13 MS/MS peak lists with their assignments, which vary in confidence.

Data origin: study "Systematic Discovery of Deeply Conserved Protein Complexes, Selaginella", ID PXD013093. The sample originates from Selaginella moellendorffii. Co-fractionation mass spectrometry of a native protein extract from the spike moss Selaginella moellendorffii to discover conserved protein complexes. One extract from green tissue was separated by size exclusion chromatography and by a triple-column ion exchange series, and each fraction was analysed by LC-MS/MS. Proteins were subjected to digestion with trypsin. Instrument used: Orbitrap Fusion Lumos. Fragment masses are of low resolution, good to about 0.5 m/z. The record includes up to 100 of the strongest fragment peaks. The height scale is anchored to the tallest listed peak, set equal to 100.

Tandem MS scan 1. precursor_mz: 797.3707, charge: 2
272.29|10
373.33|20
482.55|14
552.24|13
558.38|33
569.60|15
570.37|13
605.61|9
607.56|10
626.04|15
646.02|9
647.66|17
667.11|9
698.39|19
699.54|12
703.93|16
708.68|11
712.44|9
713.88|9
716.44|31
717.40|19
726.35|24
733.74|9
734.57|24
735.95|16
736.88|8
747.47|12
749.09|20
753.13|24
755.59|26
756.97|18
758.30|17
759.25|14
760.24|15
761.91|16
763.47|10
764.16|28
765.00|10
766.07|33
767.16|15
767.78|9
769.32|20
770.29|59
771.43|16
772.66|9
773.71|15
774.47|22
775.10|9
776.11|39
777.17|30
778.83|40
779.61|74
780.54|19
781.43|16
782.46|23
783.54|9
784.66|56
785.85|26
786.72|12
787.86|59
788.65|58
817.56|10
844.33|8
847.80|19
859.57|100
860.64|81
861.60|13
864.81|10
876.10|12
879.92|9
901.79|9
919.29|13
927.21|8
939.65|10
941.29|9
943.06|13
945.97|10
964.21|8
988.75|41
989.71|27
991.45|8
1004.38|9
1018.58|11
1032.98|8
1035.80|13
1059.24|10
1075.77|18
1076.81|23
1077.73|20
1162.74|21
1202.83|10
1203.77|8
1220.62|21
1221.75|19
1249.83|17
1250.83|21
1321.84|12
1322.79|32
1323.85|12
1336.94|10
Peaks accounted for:
- 272.29: y2
- 373.33: y3
- 558.38: y5
- 859.57: y8
- 988.75: y9
- 1075.77: y10
- 1162.74: y11
- 1249.83: y12
- 1336.94: y13
- 734.57: b9
- 1220.62: b14
- 1321.84: b15
- 716.44: b9-H2O
- 787.86: parent-H2O 2+
- 989.71: y9 iso1
- 1221.75: b14 iso1
Best hit: AGGASSSSEGPFGQTPR as its M+1 isotope
ID confidence: 0.99
Alternatives: n/a
Modified residues: none; Formula: C65H101N21O26; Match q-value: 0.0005; Observed mass: 1592.727 Da (M+1 peak); Stretches of unproven order: A1-A4, G10-F12, G13-Q14, P16-R17

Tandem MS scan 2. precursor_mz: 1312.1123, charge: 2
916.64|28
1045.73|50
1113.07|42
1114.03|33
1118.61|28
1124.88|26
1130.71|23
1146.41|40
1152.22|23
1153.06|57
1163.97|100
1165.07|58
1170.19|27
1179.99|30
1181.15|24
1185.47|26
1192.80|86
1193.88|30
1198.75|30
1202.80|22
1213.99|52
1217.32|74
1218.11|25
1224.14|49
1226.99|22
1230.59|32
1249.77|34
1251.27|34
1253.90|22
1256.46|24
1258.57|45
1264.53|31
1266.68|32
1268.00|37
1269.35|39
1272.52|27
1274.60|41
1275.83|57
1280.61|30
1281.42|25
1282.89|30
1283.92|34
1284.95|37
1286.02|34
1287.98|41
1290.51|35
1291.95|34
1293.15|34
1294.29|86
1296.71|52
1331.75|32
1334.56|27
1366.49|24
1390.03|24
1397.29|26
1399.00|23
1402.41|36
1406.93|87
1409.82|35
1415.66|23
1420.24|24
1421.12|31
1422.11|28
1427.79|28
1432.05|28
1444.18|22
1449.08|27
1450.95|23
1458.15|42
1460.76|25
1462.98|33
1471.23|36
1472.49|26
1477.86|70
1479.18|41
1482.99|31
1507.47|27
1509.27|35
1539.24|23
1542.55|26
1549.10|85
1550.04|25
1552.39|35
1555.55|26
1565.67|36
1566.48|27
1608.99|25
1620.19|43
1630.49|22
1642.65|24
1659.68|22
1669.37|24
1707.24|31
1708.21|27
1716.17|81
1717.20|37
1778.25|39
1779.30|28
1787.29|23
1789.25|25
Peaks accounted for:
- 916.64: y7
- 1045.73: y8
- 1192.80: y9
- 1406.93: y11
- 1477.86: y12
- 1549.10: y13
- 1620.19: y14
- 1707.24: y15
- 1778.25: y16
- 1432.05: b16
- 1193.88: y9 iso1
- 1550.04: y13 iso1
- 1708.21: y15 iso1
- 1779.30: y16 iso1
Best hit: LDSSLASGDASAAATLFEESTSFW[+3.9949]R
ID confidence: 0.35
Alternatives: n/a
Observed mass: 2622.210 Da

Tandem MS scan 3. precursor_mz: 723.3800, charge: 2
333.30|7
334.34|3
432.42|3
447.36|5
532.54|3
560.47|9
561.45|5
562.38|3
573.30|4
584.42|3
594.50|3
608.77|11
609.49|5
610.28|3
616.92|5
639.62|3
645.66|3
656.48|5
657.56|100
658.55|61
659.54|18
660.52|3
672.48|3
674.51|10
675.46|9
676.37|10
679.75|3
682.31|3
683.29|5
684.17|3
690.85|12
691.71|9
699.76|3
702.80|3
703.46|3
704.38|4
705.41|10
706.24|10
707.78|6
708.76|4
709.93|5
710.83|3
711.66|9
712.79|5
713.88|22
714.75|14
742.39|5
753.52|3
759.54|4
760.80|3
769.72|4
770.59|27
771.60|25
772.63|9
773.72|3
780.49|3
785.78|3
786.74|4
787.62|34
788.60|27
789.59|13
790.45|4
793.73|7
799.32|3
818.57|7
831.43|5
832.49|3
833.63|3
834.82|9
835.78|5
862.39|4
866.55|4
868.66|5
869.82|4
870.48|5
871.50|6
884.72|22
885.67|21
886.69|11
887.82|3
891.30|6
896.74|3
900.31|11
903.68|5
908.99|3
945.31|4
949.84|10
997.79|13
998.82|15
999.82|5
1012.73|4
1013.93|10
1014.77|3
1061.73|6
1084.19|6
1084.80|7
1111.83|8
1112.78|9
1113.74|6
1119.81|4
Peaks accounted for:
- 333.30: y3
- 432.42: y4
- 657.56: y7
- 770.59: y8
- 884.72: y9
- 997.79: y10
- 608.77: y12 2+
- 447.36: b4
- 674.51: b6
- 787.62: b7
- 1012.73: b10
- 1111.83: b11
- 639.62: y7-H2O
- 656.48: b6-H2O
- 532.54: a5
- 560.47: y6 or b5
Best hit: LDAM[+15.9949]LNIPGAVGEK as its M+2 isotope
ID confidence: 0.75
Alternatives: LDAM[+15.9949]LN[+0.9840]IPGAVGEK as its M+1 isotope (confidence 0.25)
Observed mass: 1444.745 Da (M+2 peak)

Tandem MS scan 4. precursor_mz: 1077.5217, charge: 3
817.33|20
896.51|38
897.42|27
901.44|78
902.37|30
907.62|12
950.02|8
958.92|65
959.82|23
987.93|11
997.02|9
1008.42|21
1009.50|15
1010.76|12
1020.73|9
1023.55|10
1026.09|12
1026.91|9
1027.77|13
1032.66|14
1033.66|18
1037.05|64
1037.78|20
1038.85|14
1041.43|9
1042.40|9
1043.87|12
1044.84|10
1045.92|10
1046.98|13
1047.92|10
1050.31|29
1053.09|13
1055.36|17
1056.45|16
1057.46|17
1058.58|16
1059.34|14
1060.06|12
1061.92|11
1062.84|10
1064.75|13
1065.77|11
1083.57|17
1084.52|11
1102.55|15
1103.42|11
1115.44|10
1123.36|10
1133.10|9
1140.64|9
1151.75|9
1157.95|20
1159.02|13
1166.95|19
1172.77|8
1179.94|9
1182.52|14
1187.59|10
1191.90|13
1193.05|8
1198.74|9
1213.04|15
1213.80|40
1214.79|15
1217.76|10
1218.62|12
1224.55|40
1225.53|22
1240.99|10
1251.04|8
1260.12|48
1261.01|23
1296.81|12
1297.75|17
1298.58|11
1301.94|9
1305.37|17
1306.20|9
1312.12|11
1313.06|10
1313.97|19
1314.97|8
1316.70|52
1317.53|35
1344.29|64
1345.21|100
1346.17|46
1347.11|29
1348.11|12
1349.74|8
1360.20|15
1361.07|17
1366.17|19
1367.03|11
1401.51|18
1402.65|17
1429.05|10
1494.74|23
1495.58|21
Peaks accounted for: nothing assigned
Best hit: unassigned
Observed mass: 3229.543 Da

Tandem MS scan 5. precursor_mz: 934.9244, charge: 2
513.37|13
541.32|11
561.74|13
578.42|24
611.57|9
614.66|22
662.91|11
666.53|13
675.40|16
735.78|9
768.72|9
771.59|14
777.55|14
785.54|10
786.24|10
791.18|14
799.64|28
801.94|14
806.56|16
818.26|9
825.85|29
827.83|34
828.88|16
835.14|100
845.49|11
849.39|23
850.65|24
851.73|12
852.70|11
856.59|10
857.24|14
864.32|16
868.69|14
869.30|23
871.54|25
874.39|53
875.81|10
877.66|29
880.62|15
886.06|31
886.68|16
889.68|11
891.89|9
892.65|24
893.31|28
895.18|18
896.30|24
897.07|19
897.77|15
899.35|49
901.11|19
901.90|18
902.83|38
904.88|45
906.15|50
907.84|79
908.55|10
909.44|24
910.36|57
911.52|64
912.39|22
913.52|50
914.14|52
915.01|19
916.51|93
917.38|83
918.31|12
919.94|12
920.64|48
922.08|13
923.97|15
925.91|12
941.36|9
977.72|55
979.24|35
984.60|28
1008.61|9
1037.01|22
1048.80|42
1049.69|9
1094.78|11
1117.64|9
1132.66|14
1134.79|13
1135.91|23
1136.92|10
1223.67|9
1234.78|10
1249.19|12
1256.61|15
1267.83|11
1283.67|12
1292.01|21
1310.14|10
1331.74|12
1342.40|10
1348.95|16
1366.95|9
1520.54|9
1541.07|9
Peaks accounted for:
- 578.42: y4
- 920.64: y8
- 977.72: y9
- 1048.80: y10
- 1135.91: y11
- 1366.95: y14
- 1541.07: y16
- 835.14: y18 2+
- 892.65: b11
- 1049.69: y10 iso1
- 1136.92: y11 iso1
Best hit: TVAGSSGSSSAGAGDVM[+15.9949]QQR
ID confidence: 0.99
Alternatives: n/a
Modified residues: oxidation on M17; Formula: C71H121N25O32S; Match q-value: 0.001; Observed mass: 1867.834 Da; Stretches of unproven order: T1-V2, A3-G4, G7-S9, A13-V16, M17-R20

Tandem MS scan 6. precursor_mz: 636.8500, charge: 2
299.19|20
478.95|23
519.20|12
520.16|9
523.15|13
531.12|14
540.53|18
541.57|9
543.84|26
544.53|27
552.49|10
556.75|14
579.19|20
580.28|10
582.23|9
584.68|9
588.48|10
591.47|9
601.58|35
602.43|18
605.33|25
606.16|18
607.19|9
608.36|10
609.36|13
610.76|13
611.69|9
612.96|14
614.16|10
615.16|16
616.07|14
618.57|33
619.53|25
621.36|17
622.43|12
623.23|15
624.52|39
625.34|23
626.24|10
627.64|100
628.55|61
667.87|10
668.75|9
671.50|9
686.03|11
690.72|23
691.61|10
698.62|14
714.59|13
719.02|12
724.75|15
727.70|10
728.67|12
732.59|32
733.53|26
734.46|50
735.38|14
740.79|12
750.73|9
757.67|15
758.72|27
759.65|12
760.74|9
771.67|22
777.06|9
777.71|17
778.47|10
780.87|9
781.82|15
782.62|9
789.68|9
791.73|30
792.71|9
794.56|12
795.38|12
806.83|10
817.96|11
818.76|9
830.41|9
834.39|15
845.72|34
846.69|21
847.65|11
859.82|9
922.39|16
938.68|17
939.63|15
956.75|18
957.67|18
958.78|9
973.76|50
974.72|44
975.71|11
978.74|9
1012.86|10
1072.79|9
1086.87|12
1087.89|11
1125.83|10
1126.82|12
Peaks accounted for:
- 544.53: y4
- 601.58: y5
- 732.59: y6
- 845.72: y7
- 973.76: y8
- 1086.87: y9
- 540.53: b5
- 671.50: b6
- 1125.83: b10
- 627.64: parent-H2O 2+
- 602.43: y5 iso1
- 846.69: y7 iso1
Best hit: NAIQLMGFHIK as its M+1 isotope
ID confidence: 0.99
Alternatives: n/a
Modified residues: none; Formula: C58H94N16O14S; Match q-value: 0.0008; Observed mass: 1271.685 Da (M+1 peak); Stretches of unproven order: N1-A2, F8-I10

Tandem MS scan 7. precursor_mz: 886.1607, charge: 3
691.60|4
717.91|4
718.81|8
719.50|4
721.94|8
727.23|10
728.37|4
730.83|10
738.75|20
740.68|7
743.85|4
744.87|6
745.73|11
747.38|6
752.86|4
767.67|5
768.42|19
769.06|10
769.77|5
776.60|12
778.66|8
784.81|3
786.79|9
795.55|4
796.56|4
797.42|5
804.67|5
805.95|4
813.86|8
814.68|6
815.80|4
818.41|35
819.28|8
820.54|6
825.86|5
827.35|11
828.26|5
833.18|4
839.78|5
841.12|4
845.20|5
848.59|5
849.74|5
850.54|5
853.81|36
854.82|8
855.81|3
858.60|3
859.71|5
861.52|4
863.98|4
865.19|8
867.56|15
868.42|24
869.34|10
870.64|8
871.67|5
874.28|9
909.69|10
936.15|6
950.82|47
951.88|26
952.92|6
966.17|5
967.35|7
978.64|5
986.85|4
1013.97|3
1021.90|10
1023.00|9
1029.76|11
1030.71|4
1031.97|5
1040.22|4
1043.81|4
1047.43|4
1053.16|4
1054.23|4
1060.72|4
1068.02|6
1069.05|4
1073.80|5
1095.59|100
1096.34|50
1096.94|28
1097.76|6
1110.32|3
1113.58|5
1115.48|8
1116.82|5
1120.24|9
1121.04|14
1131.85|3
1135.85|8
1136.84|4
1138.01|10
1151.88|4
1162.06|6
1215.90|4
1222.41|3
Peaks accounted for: nothing assigned
Best hit: unknown
Observed mass: 2655.460 Da

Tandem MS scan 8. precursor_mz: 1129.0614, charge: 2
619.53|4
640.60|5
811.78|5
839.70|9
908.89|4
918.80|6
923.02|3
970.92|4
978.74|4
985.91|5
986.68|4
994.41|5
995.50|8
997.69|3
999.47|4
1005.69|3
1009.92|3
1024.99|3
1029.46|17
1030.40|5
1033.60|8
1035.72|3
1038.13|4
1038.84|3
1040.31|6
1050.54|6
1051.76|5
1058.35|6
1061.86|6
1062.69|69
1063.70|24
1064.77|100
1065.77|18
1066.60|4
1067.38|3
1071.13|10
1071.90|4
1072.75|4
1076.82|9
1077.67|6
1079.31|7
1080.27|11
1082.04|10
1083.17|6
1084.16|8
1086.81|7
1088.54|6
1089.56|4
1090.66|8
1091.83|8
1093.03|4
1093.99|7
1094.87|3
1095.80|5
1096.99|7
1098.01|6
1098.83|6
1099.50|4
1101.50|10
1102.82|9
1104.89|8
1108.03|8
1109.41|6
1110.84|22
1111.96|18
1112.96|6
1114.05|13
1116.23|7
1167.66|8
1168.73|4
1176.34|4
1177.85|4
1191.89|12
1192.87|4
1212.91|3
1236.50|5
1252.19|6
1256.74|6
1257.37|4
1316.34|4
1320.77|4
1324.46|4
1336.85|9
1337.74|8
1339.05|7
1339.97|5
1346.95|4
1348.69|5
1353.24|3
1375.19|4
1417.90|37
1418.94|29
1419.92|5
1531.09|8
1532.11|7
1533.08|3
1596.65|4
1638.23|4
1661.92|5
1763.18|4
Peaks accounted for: nothing assigned
Best hit: none found
Observed mass: 2256.108 Da

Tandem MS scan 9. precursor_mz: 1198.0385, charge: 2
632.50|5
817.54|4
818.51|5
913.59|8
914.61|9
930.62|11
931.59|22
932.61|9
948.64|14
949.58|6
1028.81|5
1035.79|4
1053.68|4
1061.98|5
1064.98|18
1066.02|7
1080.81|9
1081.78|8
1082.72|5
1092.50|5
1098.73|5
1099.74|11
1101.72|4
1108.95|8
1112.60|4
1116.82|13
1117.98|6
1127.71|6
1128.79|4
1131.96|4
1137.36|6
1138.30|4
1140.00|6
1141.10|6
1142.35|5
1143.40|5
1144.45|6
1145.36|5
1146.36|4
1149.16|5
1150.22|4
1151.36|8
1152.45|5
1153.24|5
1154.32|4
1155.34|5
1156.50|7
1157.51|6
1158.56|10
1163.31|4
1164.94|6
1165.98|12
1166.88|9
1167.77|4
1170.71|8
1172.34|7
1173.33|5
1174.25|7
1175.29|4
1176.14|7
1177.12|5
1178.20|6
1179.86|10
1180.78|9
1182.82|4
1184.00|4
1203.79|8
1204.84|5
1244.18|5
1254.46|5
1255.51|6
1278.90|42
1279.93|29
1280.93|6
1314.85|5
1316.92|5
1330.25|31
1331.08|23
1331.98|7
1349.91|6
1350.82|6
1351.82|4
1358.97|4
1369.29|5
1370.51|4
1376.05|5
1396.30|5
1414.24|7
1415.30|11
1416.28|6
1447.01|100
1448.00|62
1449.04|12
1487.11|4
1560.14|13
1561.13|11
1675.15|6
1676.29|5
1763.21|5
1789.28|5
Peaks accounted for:
- 632.50: y5
- 1080.81: y9
- 1278.90: y11
- 1349.91: y12
- 1447.01: y13
- 1560.14: y14
- 1675.15: y15
- 948.64: b8
- 1116.82: b10
- 1314.85: b12
- 817.54: b7-H2O
- 818.51: b7-NH3
- 930.62: b8-H2O
- 931.59: b8-NH3
- 1098.73: b10-H2O
- 1099.74: b10-NH3
- 932.61: b8-NH3 iso1
- 949.58: b8 iso1
- 1117.98: b10 iso1
- 1279.93: y11 iso1
- 1350.82: y12 iso1
- 1448.00: y13 iso1
- 1561.13: y14 iso1
- 1676.29: y15 iso1
Best hit: GNTM[+15.9949]WNDLPAPTGDLYSWDPK as its M+1 isotope
ID confidence: 0.98
Alternatives: n/a
Modified residues: oxidation on M4; Formula: C107H152N26O35S; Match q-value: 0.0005; Observed mass: 2394.062 Da (M+1 peak); Stretches of unproven order: G1-N6, P11-T12, G13-Y16, S17-K21

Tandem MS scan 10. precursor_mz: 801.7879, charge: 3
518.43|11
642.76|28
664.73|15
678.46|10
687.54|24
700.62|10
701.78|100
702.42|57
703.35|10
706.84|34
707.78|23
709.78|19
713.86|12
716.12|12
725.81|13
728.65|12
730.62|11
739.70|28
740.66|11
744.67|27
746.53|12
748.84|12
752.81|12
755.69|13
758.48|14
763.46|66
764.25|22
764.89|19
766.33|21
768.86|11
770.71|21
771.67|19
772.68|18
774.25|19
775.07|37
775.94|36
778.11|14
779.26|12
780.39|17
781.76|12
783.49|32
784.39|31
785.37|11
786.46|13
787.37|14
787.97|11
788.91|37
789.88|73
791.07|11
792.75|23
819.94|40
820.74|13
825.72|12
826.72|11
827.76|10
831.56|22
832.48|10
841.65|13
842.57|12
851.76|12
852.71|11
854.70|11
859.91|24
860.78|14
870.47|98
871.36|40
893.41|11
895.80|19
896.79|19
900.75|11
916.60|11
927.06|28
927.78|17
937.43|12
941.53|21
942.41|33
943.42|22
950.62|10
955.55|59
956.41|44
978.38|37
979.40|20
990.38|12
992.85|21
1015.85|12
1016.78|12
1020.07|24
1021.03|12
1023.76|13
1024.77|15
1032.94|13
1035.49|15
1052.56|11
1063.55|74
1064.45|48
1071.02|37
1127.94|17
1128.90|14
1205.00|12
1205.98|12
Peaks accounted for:
- 706.84: y11 2+
- 763.46: y12 2+
- 819.94: y13 2+
- 870.47: y14 2+
- 927.06: y15 2+
- 955.55: y16 2+
- 1020.07: y17 2+
- 1063.55: y18 2+
- 990.38: b9
Best hit: EFSEGLTLLQ[+0.9840]RPFIWAIRPK as its M+1 isotope
ID confidence: 0.85
Alternatives: n/a
Modified residues: deamidation on Q10; Formula: C114H176N28O29; Observed mass: 2402.342 Da (M+1 peak); Stretches of unproven order: E1-F2, Q10-K20

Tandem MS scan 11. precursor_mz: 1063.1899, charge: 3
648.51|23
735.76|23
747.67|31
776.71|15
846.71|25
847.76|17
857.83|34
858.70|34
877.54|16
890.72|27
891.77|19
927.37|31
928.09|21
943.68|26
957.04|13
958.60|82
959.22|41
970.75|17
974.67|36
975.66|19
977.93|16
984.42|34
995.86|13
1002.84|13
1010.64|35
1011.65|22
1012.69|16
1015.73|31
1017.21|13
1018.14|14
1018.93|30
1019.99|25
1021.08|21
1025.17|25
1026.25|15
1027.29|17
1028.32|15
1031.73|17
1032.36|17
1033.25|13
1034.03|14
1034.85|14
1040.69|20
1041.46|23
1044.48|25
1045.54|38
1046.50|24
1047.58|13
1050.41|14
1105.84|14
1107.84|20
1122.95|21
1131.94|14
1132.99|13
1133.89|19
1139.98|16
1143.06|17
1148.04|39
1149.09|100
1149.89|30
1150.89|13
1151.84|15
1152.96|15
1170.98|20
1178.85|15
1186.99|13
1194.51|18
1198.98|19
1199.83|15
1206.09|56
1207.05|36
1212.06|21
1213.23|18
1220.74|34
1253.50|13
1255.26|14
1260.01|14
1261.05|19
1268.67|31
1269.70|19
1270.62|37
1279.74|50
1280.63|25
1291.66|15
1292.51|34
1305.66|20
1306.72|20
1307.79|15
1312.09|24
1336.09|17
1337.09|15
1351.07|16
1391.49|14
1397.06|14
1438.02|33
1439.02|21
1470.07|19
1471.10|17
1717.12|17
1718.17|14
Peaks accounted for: nothing assigned
Best hit: not identified
Observed mass: 3186.548 Da

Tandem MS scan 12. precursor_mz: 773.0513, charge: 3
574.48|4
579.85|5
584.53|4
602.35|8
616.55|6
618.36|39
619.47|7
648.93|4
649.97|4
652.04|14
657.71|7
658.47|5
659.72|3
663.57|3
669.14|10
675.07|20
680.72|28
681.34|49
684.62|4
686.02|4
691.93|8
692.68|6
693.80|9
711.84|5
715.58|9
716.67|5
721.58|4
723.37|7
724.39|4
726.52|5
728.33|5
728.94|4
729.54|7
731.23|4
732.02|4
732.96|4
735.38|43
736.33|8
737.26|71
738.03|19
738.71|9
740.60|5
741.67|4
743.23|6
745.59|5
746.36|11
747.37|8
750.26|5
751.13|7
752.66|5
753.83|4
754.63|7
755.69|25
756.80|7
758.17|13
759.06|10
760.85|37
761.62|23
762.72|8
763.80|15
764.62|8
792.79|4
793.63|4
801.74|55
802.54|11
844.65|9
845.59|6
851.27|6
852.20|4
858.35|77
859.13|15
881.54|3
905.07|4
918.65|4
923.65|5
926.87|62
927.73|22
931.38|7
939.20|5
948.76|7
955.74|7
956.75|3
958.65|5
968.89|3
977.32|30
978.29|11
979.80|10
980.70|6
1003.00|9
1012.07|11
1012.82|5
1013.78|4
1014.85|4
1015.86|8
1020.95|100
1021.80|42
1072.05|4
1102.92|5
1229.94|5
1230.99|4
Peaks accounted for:
- 737.26: y12 2+
- 801.74: y13 2+
- 858.35: y14 2+
- 926.87: y15 2+
- 618.36: y15 3+
- 977.32: y16 2+
- 652.04: y16 3+
- 1020.95: y17 2+
- 681.34: y17 3+
- 735.38: y18 3+
- 602.35: b5
- 979.80: b16 2+
- 1012.07: y17-H2O 2+
- 693.80: y11 2+ or b12 2+
Best hit: LYSTHLESRPN[+0.9840]SWEQEAIR
ID confidence: 0.80
Alternatives: LYSTHLESRPNSWEQ[+0.9840]EAIR (confidence 0.05)
Observed mass: 2316.132 Da

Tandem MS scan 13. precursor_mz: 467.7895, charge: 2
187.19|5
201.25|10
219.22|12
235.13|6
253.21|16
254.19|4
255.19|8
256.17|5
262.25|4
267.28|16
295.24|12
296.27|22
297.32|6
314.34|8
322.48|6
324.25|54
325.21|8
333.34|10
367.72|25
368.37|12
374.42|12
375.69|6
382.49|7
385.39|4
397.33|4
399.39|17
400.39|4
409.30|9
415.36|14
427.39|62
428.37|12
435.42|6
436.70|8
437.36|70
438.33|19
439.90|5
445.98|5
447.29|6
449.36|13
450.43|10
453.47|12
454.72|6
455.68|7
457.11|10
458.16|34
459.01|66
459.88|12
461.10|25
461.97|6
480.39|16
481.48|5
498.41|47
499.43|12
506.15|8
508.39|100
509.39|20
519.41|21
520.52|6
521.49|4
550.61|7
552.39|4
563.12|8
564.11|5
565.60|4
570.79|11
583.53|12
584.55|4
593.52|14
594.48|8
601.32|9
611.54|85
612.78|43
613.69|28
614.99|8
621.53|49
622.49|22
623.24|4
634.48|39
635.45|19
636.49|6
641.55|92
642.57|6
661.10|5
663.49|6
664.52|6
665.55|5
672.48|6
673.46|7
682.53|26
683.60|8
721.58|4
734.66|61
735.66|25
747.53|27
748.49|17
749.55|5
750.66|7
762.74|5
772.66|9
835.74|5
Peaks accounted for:
- 253.21: y2
- 324.25: y3
- 437.36: y4
- 219.22: y4 2+
- 508.39: y5
- 621.53: y6
- 734.66: y7
- 201.25: b2
- 314.34: b3
- 427.39: b4
- 498.41: b5
- 611.54: b6
- 682.53: b7
- 296.27: b3-H2O
- 480.39: b5-H2O
- 593.52: b6-H2O
- 664.52: b7-H2O
- 399.39: a4
- 583.53: a6
- 409.30: b4-H2O or y8-H2O 2+
- 459.01: parent-H2O 2+
- 428.37: b4 iso1
- 438.33: y4 iso1
- 481.48: b5-H2O iso1
- 499.43: b5 iso1
- 509.39: y5 iso1
- 622.49: y6 iso1
- 683.60: b7 iso1
- 735.66: y7 iso1
Best hit: VTLLAIAPH
ID confidence: 0.99
Alternatives: n/a
Modified residues: none; Formula: C44H75N11O11; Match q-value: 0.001; Observed mass: 933.564 Da; Specificity: one end was not made by the enzyme; Stretches of unproven order: V1-T2, P8-H9